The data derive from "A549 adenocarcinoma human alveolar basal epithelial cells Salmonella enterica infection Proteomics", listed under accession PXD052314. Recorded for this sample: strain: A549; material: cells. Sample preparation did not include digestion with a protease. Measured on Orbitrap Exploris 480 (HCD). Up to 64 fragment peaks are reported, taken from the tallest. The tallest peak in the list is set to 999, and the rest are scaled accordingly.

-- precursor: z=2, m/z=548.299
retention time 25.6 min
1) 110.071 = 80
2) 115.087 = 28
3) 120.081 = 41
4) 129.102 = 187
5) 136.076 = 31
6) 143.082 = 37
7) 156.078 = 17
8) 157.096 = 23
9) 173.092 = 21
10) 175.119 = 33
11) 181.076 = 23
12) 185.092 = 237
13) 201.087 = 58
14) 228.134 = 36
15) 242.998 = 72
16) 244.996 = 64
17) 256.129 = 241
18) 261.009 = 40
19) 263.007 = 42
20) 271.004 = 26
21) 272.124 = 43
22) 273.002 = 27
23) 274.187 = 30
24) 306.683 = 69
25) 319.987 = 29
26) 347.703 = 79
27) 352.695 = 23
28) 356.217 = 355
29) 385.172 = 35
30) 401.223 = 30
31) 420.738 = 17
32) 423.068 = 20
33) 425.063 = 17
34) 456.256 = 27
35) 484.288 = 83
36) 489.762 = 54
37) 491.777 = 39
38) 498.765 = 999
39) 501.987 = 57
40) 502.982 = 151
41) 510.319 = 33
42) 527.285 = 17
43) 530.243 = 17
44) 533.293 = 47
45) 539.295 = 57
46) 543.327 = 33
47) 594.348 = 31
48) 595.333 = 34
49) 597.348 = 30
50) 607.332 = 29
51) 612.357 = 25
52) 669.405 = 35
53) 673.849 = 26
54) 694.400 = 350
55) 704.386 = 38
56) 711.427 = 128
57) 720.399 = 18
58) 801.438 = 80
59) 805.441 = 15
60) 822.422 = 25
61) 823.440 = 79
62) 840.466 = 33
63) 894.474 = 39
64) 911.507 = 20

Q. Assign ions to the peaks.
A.
274.187: y(2)
711.427: y(6)
356.217: y(6)^2
840.466: y(7)
420.738: y(7)^2
911.507: y(8)
456.256: y(8)^2
491.777: y(9)^2
185.092: b(2)
256.129: b(3)
385.172: b(4)
489.762: b(9)^2
510.319: y(4)-NH3
597.348: y(5)-NH3
694.400: y(6)-NH3
347.703: y(6)-NH3^2
823.440: y(7)-NH3
894.474: y(8)-NH3
157.096: a(2)
228.134: a(3)
539.295: p-H2O^2
115.087: internal AA-CO
143.082: internal AA
173.092: internal AE-CO
201.087: internal AE
272.124: internal AAE
594.348: internal PSPRR

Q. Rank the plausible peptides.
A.
* (ac)-AAAEPSPRRV [firm]

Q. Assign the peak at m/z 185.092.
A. What appears at m/z 185.092 is b(2), namely the first 2 residues (AA), charge 1+.